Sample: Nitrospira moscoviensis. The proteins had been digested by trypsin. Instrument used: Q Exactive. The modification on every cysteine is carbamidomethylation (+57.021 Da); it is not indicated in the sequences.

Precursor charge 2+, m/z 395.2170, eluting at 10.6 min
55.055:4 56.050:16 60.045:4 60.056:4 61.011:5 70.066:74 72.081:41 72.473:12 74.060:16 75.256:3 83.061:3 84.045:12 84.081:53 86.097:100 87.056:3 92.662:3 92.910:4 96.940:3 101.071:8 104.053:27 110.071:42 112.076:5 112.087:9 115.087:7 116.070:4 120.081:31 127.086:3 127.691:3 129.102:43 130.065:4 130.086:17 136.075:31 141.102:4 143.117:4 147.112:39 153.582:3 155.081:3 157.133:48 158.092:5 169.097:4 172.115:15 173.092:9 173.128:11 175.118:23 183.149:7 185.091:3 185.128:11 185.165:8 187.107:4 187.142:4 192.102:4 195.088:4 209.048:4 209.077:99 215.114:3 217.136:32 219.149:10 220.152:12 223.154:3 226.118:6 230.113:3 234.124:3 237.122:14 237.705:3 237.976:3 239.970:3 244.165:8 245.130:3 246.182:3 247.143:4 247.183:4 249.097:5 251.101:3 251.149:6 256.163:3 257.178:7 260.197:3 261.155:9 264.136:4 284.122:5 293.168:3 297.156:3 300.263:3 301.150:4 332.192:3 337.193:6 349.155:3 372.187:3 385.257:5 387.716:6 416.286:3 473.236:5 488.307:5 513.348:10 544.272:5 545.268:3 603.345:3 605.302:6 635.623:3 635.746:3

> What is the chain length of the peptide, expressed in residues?
8 residues.

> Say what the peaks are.
84.081: immonium K-NH3; 86.097: immonium L/I; 87.056: immonium N; 104.053: immonium M; 129.102: y(1)-H2O; 130.086: y(1)-NH3; 147.112: y(1); 157.133: a(2); 185.128: b(2); 256.163: b(3); 261.155: y(2); 332.192: y(3); 605.302: y(6)

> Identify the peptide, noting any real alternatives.
AIAAMANK [probable]

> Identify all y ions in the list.
y1, y2, y3 and y6.